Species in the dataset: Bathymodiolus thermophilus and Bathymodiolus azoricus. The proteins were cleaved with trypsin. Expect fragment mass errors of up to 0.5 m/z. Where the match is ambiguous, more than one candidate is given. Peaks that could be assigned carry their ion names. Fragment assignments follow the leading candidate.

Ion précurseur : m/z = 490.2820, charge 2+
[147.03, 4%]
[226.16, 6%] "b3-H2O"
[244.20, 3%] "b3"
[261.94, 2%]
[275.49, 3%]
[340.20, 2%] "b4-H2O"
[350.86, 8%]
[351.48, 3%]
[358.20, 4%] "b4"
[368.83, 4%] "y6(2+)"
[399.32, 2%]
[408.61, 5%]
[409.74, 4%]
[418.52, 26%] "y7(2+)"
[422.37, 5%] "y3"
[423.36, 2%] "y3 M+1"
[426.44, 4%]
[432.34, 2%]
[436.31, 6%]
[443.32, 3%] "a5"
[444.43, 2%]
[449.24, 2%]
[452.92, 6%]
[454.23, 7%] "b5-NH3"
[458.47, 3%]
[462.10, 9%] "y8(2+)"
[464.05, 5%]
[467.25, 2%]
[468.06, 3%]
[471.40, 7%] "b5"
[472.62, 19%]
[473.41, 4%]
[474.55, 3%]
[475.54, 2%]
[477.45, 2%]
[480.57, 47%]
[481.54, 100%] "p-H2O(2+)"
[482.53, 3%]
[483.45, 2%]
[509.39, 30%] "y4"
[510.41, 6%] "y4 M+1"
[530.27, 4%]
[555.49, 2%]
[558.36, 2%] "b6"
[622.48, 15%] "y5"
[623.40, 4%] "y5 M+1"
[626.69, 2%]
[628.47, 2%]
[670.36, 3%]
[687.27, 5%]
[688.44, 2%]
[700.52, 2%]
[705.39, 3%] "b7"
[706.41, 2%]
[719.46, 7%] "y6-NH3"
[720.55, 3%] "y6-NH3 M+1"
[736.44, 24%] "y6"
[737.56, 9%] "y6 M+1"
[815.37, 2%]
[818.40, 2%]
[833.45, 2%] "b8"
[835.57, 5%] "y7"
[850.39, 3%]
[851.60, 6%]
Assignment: GSVNISFKK, probability 99%
Modified residues: none | Molecular formula: C44H74N12O13 | Monoisotopic mass: 978.5498 Da | Error: -0.4 ppm | Backbone bonds with an ion: 8 of 8 | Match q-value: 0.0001 | Order not fixed by the main ion series: none